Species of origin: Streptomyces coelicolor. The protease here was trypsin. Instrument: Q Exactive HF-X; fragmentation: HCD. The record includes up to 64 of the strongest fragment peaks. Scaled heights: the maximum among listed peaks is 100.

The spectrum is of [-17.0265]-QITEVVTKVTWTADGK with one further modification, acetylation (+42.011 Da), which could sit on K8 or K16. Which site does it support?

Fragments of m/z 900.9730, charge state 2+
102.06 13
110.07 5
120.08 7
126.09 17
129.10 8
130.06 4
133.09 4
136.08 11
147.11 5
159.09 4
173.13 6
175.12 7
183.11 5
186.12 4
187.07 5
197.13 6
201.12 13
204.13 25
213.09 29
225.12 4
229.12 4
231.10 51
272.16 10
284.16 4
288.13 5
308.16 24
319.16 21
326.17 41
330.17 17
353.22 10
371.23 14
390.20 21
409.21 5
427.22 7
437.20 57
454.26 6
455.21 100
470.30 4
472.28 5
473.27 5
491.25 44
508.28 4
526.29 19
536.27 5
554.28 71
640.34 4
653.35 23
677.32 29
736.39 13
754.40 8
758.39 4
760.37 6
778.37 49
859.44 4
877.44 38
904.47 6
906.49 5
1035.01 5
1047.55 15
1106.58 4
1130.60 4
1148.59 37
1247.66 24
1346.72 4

The answer is K8, corresponding to [-17.0265]-QITEVVTK[+42.0106]VTWTADGK. Supporting ion data: y5 at 491.25, y7 at 778.37 and y8 at 877.44. Fit: K8, not K16.

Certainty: 0.99
Fragment annotation: y1 at 147.11, y2 at 204.13, y3 at 319.16, y4 at 390.20, y5 at 491.25, y6 at 677.32, y7 at 778.37, y8 at 877.44, y9 at 1047.55, y10 at 1148.59, y11 at 1247.66, y12 at 1346.72, b2 at 225.12, b3 at 326.17, b4 at 455.21, b5 at 554.28, b6 at 653.35, b7 at 754.40, y1-H2O at 129.10, y2-H2O at 186.12, y7-H2O at 760.37, b3-H2O at 308.16, b4-H2O at 437.20, b5-H2O at 536.27, b7-H2O at 736.39, b8-H2O at 906.49, a2 at 197.13, a4 at 427.22, a5 at 526.29, int(VT-CO) at 173.13, int(VT-H2O) at 183.11, int(AD) at 187.07, int(VT) at 201.12, int(TE-H2O) at 213.09, int(EV) at 229.12, int(TE) at 231.10, int(TK[+42.0106]) at 272.16, int(TW) at 288.13, int(TEV) at 330.17, int(VTK[+42.0106]-H2O) at 353.22, int(VTK[+42.0106]) at 371.23, int(TK[+42.0106]VT) at 472.28, E immonium at 102.06, K(ac)-NH3 immonium at 126.09, W immonium at 159.09